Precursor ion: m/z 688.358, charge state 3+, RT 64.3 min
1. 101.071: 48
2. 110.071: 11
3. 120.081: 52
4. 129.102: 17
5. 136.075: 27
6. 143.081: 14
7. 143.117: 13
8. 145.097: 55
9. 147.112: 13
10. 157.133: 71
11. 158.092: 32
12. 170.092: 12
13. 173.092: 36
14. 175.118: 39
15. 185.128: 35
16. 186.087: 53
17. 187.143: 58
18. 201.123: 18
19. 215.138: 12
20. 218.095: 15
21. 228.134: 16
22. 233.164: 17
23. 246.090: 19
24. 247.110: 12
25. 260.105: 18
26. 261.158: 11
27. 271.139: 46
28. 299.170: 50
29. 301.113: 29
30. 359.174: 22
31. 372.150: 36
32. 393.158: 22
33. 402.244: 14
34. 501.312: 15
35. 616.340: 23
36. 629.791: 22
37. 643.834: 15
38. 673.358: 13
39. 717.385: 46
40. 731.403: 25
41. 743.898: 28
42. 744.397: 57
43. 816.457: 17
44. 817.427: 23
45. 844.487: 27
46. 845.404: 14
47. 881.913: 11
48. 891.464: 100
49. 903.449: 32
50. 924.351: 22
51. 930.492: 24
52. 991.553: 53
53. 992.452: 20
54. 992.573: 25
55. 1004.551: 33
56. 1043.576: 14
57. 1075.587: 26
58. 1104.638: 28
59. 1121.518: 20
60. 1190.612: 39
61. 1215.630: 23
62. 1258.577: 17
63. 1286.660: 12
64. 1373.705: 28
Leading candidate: AINMFLSAGDLNVGEDKIR (0.99)
Modified residues: none
Molecular formula: C89H147N25O29S
Cleavages seen: 12 of 18
Residues the ladder does not order: A1-I2, G9-D10, G14-I18
Peak labels: 157.133 = a2 | 120.081 = imm F | 299.170 = b3 | 717.385 = y6 | 271.139 = int. NVG | 175.118 = y1 | 185.128 = b2 | 158.092 = y1-NH3 | 743.898 = y14++ | 1373.705 = y13 | 930.492 = y8 | 1215.630 = y11 | 817.427 = y15++ | 359.174 = int. INM | 393.158 = int. NMF | 816.457 = y7 | 643.834 = y12++ | 1043.576 = y9 | 1286.660 = y12

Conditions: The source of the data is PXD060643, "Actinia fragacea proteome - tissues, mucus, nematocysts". This sample is of Actinia fragacea origin. Sample details: material: nematocysts; extract: SDT buffer protein extract, trypsin digest. Digestion protease: trypsin. Note that the instrument was Q Exactive HF.